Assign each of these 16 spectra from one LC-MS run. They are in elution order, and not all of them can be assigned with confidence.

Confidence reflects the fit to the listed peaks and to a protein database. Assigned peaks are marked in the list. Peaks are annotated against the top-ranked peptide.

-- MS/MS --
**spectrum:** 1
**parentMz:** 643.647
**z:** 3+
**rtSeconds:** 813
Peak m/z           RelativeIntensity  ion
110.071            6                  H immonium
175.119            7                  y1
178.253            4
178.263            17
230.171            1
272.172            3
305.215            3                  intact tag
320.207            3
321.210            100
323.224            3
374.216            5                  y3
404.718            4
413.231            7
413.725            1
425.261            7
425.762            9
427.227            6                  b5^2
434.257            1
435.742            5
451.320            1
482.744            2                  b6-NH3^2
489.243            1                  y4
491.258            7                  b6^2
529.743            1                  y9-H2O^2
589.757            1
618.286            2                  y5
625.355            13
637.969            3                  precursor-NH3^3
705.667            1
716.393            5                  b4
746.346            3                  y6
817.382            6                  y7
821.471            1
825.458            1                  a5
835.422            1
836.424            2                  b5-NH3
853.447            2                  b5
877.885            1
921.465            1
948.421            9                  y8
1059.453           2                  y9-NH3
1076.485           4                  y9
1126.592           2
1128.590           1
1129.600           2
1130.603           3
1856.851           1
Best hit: [TMTpro]-QSVN[Ammonia-loss]HQMAQEDAQR
Reliability: 50%
Other contenders: [TMTpro]-Q[Ammonia-loss]SVNHQMAQEDAQR (25%); another sequence or form (25%)

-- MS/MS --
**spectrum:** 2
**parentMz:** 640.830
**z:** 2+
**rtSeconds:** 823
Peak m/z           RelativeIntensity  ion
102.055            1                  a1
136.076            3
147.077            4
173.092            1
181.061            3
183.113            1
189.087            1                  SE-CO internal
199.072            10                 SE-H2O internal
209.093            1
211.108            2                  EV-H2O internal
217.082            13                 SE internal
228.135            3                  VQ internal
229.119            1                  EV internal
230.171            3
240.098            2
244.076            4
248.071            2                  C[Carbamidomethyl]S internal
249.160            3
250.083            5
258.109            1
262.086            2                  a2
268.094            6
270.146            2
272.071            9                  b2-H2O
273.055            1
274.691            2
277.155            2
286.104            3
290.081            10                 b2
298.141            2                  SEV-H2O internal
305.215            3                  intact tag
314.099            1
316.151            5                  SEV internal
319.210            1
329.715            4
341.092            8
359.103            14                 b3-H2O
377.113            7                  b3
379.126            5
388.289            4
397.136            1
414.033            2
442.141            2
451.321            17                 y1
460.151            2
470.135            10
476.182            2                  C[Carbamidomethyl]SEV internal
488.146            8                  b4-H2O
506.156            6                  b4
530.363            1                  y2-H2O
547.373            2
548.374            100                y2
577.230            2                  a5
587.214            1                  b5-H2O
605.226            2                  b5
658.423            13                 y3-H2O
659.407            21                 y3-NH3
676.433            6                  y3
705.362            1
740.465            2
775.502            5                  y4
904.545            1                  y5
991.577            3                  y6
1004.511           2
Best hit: EC[Carbamidomethyl]SEVQPK[TMTpro]
Reliability: 99%

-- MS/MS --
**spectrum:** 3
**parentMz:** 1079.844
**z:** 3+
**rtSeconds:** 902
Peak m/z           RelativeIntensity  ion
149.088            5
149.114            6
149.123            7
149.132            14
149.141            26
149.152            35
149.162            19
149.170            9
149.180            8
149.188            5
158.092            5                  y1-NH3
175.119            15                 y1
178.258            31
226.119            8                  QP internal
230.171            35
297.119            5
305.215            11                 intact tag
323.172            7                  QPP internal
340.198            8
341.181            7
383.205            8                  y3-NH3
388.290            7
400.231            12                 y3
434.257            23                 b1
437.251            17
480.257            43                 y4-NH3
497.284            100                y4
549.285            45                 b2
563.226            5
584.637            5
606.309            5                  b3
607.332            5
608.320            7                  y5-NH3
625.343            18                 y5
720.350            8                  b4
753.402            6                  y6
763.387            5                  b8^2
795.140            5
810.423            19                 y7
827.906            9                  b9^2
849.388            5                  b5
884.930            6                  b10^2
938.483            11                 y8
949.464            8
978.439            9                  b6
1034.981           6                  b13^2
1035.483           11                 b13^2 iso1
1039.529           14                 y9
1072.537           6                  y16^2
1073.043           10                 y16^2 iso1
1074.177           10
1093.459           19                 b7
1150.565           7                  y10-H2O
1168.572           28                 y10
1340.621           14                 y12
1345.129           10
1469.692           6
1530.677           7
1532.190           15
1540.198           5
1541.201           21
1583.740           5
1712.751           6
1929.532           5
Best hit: [TMTpro]-EDGNEEDK[TMTpro]ENQGDETQGQQPPQR picked at isotope +1
Reliability: 45%
Other contenders: [TMTpro]-EDGNEEDK[TMTpro]ENQ[Deamidated]GDETQGQQPPQR (40%); [TMTpro]-EDGNEEDK[TMTpro]EN[Deamidated]QGDETQGQQPPQR (5%)

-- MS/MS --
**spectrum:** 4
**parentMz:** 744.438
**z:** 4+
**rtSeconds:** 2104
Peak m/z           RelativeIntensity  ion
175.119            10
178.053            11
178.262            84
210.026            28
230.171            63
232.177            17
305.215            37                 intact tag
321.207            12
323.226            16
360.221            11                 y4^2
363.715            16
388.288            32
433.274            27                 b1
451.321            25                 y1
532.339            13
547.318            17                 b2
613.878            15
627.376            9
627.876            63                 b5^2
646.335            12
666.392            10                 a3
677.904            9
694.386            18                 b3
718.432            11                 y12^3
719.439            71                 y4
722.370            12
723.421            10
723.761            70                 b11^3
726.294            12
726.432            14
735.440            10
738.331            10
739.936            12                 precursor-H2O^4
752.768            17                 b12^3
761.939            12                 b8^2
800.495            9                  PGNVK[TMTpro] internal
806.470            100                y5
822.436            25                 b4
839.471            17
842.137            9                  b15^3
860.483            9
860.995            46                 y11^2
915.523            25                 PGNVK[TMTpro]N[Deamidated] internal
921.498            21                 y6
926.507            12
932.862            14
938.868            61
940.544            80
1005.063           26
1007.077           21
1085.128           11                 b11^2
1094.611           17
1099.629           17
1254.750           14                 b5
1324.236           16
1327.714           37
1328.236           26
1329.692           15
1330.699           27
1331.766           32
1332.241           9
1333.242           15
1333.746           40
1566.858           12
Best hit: [TMTpro]-QNFQK[TMTpro]PGNVK[TMTpro]N[Deamidated]SPGNK[TMTpro]
Reliability: 98%

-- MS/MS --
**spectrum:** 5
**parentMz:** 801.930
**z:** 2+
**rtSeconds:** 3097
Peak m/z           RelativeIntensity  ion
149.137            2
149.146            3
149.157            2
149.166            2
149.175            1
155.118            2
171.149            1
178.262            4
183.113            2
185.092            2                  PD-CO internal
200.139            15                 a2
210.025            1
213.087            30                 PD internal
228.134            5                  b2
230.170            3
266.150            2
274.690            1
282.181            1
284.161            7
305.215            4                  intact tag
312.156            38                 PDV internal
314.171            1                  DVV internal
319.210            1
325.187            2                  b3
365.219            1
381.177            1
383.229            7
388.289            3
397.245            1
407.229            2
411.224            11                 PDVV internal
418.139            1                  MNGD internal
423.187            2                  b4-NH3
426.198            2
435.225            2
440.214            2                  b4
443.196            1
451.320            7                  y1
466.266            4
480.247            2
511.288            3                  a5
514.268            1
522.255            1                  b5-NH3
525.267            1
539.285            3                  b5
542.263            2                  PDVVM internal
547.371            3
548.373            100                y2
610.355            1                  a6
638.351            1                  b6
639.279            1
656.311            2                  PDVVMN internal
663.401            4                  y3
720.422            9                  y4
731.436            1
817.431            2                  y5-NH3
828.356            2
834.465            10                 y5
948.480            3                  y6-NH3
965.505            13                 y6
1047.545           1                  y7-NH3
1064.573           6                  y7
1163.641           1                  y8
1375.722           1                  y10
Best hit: NLPDVVMNGDPK[TMTpro]
Reliability: 99%

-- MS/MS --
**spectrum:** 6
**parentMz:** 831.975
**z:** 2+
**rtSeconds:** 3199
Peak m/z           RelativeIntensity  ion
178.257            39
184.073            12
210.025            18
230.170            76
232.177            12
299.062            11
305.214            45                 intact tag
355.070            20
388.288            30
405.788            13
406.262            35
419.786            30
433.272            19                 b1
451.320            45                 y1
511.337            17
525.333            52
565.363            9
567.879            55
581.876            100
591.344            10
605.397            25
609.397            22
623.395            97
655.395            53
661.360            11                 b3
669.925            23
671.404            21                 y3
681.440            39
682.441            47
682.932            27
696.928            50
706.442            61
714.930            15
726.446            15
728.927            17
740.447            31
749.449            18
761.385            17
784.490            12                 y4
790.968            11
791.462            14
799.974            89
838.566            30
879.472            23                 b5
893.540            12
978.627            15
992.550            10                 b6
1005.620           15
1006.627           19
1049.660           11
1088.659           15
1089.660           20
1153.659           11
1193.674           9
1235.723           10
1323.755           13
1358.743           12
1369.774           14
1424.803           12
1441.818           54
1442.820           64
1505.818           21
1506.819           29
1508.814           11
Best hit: [TMTpro]-QNNFALGYK[TMTpro]
Reliability: 65%
Other contenders: another sequence or form (35%)

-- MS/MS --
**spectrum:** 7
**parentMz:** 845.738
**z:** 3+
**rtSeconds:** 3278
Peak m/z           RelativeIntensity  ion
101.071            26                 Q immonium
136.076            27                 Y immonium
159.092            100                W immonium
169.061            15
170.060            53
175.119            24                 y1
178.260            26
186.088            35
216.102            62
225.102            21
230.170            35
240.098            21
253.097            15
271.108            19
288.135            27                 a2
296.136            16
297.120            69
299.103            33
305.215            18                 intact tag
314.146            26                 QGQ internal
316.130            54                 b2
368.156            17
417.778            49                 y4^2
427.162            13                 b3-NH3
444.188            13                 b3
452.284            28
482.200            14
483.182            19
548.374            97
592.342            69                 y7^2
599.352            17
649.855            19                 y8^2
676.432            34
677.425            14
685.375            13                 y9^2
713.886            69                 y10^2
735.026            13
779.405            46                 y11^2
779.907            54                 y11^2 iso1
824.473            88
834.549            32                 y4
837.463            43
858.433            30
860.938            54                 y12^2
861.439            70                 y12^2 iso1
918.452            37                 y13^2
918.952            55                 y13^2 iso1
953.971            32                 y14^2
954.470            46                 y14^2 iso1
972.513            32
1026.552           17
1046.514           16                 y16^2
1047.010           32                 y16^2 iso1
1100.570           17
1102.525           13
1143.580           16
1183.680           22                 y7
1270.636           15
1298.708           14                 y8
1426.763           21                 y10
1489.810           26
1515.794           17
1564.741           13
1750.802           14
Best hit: WEQGQADYMGADSFDNIK[TMTpro]R
Reliability: 99%

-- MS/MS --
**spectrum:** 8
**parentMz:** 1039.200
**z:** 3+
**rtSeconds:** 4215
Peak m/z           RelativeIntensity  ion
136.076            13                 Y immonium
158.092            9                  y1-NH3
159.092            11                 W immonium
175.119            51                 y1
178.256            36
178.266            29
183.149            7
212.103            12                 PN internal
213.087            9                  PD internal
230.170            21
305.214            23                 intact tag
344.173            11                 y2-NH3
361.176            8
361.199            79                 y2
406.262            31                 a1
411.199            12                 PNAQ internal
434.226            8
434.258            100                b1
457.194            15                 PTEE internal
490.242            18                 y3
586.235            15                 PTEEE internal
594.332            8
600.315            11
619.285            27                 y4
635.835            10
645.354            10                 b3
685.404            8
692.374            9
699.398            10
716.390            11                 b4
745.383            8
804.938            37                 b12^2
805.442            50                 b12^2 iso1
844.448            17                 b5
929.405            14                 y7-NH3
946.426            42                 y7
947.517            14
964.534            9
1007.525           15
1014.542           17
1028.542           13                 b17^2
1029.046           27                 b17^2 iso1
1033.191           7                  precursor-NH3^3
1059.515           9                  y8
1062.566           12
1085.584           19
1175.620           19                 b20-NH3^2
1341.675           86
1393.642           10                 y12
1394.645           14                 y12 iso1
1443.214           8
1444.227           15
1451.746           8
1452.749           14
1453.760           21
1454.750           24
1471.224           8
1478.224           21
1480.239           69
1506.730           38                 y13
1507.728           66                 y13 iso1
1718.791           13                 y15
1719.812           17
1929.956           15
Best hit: [TMTpro]-EPNAQVSRPIPDIGGGYIPTEEEWR picked at isotope +1
Reliability: 65%
Other contenders: [TMTpro]-EPNAQ[Deamidated]VSRPIPDIGGGYIPTEEEWR (5%); another sequence or form (30%)

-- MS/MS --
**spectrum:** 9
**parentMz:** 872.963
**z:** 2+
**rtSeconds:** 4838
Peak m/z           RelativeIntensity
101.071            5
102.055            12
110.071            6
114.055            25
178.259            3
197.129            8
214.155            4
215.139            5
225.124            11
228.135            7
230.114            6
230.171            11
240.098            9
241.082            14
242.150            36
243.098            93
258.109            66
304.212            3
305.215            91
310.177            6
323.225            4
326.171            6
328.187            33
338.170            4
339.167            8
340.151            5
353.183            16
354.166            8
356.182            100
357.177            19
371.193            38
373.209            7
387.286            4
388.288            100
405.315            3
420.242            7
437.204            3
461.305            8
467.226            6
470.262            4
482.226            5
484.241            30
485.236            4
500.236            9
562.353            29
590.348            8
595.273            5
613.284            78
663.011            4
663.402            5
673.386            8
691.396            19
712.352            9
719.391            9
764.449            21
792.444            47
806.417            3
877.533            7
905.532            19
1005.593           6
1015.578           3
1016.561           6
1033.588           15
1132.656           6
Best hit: unknown

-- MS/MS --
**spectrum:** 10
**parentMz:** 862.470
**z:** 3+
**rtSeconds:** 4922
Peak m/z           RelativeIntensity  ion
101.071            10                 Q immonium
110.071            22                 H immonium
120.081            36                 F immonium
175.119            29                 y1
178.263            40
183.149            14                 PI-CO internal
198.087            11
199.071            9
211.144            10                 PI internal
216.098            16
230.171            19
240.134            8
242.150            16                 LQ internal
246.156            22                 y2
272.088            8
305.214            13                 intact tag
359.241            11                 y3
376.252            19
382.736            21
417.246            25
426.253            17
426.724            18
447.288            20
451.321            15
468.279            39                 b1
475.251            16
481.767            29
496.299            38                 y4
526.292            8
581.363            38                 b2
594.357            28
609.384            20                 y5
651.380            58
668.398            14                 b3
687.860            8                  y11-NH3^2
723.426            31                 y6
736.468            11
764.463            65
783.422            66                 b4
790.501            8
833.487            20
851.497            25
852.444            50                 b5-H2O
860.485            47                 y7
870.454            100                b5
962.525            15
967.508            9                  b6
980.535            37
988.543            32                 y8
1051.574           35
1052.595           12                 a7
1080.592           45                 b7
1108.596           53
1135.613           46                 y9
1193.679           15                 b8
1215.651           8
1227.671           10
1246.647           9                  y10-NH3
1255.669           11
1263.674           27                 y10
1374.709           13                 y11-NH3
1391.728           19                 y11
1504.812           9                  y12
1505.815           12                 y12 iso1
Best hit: [TMTpro]-YISDSPILQQFQHNIHLAR picked at isotope +1
Reliability: 90%

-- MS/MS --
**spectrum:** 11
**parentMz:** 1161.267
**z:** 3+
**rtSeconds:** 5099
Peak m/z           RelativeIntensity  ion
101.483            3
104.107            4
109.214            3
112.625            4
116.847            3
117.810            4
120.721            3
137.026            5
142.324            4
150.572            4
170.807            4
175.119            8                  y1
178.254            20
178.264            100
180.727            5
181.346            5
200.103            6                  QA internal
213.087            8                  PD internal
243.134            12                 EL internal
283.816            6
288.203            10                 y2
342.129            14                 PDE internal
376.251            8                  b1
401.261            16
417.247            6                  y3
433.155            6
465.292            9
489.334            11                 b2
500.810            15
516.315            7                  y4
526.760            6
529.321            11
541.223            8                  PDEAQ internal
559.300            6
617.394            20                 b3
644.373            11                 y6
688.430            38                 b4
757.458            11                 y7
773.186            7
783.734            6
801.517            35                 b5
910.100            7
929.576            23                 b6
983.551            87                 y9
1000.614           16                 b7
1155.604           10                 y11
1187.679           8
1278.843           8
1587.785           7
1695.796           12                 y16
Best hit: [TMTpro]-ALQALQAGELESQAAPDEAQGDPELGAVELR picked at isotope +1
Reliability: 98%

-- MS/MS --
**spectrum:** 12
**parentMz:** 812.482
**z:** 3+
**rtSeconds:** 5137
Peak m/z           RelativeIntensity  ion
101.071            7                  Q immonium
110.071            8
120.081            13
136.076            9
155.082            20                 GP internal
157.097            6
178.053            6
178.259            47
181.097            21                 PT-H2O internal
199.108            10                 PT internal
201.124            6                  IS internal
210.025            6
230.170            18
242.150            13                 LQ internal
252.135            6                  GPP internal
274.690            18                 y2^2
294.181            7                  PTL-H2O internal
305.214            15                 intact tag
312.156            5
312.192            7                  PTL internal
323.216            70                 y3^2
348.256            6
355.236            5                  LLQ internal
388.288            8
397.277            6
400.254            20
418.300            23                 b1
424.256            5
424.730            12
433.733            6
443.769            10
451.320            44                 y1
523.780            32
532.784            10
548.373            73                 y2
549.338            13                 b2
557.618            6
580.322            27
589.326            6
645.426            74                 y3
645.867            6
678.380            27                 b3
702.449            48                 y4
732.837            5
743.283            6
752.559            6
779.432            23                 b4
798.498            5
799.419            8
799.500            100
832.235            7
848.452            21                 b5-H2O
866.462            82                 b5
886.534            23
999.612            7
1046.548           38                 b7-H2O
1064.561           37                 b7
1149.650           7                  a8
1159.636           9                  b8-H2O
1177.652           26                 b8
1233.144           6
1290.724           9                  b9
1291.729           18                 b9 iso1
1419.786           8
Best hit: [TMTpro]-IMETSPTLLQISP[Oxidation]GPPK[TMTpro] picked at isotope +2
Reliability: 90%

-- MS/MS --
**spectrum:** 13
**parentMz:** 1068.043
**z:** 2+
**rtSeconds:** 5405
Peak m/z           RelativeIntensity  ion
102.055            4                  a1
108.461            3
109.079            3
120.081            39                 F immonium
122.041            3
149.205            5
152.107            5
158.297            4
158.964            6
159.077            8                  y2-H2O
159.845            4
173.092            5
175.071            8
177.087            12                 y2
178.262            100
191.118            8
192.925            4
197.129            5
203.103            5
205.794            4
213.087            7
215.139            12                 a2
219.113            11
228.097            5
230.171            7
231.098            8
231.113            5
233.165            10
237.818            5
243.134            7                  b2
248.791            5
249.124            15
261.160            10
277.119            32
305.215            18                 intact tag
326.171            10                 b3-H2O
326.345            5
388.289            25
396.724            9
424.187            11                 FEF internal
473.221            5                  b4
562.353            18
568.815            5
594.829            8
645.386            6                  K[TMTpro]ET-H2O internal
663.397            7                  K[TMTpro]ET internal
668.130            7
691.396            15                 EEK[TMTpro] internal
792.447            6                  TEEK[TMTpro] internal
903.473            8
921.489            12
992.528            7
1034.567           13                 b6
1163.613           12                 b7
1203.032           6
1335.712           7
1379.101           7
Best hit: ELTEEK[TMTpro]ETAFEFLSSA
Reliability: 90%

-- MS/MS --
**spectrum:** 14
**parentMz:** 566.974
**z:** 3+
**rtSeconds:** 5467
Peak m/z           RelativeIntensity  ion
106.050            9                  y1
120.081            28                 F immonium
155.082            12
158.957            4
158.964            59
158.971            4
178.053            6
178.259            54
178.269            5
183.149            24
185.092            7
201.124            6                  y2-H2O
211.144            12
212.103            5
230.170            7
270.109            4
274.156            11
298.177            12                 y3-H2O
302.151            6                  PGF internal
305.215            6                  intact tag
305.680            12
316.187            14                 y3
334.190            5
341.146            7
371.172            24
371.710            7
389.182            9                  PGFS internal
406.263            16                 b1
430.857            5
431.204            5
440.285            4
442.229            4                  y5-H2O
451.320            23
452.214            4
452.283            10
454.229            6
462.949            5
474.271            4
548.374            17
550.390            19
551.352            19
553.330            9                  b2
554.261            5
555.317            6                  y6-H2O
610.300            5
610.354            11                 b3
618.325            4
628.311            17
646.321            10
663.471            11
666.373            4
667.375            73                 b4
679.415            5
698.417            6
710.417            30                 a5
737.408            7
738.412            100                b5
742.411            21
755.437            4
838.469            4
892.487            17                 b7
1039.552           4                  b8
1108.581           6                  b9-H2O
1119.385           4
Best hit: [TMTpro]-TFGGAPGFSLGSPLS
Reliability: 99%

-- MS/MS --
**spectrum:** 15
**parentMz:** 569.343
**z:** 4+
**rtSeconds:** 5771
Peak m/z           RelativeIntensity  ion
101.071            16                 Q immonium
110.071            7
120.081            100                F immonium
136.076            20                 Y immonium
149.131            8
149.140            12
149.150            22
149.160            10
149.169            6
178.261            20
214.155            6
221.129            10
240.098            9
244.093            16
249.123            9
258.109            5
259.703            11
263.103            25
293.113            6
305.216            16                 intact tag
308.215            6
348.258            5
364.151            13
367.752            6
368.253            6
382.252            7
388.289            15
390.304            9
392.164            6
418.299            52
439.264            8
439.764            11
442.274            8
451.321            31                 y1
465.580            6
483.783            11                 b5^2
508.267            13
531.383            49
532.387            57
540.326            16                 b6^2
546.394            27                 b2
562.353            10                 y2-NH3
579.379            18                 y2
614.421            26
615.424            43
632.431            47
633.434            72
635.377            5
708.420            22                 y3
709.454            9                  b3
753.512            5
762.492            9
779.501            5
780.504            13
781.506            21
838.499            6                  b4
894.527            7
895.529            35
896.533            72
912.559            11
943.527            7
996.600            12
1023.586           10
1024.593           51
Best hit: K[TMTpro]LYEQLVQFIEQK[TMTpro]
Reliability: 90%

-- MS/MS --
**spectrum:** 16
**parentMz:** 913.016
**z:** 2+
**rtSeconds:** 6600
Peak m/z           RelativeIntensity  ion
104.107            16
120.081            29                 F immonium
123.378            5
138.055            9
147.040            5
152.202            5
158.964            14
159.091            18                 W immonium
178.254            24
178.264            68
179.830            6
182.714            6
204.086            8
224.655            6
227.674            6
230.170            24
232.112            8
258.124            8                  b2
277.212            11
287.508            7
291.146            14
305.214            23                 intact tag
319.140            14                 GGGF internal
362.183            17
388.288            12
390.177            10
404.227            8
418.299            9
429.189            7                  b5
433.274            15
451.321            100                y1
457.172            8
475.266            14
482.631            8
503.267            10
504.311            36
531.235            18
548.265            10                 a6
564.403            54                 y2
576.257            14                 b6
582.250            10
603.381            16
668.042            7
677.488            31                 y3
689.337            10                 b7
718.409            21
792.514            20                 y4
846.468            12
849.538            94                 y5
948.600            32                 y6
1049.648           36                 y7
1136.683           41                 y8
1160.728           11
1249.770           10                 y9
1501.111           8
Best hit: WAGGGFLSTVGDLLK[TMTpro]
Reliability: 99%

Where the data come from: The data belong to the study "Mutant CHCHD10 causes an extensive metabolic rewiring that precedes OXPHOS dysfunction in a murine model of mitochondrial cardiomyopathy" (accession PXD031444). The sample material stems from Mus musculus. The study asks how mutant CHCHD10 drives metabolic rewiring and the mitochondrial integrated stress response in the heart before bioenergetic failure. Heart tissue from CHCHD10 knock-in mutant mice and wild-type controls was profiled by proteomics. Sample conditions: material: heart. Protein digestion was performed with trypsin. The instrument was Orbitrap Fusion Lumos, and the fragmentation method was HCD.